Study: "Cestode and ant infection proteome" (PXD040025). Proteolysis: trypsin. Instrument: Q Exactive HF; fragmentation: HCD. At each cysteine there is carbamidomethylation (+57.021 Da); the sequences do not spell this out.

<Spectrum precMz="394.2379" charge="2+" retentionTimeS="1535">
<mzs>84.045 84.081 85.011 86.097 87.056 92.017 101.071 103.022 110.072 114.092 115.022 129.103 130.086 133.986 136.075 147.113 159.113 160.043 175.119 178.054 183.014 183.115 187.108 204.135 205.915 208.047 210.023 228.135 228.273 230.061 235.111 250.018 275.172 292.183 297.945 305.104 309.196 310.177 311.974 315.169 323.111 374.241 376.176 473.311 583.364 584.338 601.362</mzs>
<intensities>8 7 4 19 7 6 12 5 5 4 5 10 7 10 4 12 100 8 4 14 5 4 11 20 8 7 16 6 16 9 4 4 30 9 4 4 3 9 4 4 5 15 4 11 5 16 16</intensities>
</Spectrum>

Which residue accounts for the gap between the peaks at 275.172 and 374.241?
The residue mass of valine (V) is 99.068, which matches the gap of 99.069.

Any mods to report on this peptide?
Modifications to report: none.

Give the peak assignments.
  147.113 y1+ +K
  204.135 y2+ +G
  275.172 y3+ +A
  374.241 y4+ +V
  473.311 y5+ +V
  601.362 y6+ +Q
  187.108 b2+ +SV
  315.169 b3+ +Q
  584.338 b6+ +VVA
  129.103 y1-H2O+
  130.086 y1-NH3+
  159.113 a2+
  228.135 internal-VQ
  84.045 immonium Q-NH3
  84.081 immonium K-NH3
  101.071 immonium Q

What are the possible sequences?
SVQVVAGK
Confidence: confident

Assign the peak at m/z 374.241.
m/z 374.241: y4+, the last 4 residues (VAGK), charge 1+.

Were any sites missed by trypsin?
No.

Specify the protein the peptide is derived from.
Uncharacterized protein LOC112467104 (LOC112467104, A0A6J1R8J1, Temnothorax curvispinosus), residues 497 to 504 (not unique: other genes encoding it, 1).

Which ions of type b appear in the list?
b2, b3 and b6.